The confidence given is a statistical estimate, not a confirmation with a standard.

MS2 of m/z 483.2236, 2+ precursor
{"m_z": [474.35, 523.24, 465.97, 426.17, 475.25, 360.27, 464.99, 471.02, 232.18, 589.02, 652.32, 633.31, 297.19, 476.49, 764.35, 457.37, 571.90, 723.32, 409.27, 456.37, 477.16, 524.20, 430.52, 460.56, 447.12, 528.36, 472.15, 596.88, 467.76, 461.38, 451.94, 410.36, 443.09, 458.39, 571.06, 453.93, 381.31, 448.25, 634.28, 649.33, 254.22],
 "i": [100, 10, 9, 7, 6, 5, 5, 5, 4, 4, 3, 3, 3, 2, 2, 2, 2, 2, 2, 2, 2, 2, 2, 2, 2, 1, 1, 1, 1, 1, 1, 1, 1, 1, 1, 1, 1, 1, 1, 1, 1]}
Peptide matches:
1. QNAEYQGR (prob. 99%)
Modifications: none
Monoisotopic mass: 964.4363 Da
Bonds covered: 5 of 7
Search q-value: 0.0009
Stretches of unproven order: Q1-N2, G7-R8
Peak annotations: 232.18 y2 +GR | 360.27 y3 +Q | 523.24 y4 +Y | 652.32 y5 +E | 723.32 y6 +A | 297.19 b3-NH3 | 426.17 b4-NH3 | 474.35 prec-H2O++ | 524.20 y4 isotope

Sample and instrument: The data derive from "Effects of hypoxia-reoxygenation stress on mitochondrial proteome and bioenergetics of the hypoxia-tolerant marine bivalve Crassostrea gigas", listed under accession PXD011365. The sample comes from Magallana gigas. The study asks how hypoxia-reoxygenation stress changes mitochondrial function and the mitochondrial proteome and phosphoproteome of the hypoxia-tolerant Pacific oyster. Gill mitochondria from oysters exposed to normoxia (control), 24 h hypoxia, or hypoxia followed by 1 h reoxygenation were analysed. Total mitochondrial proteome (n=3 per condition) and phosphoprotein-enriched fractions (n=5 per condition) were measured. Conditions of this sample: material: gill mitochondria; extract: phosphoprotein-enriched mitochondrial proteins. The enzyme used for digestion was trypsin. Fragment masses are of low resolution, good to about 0.5 m/z.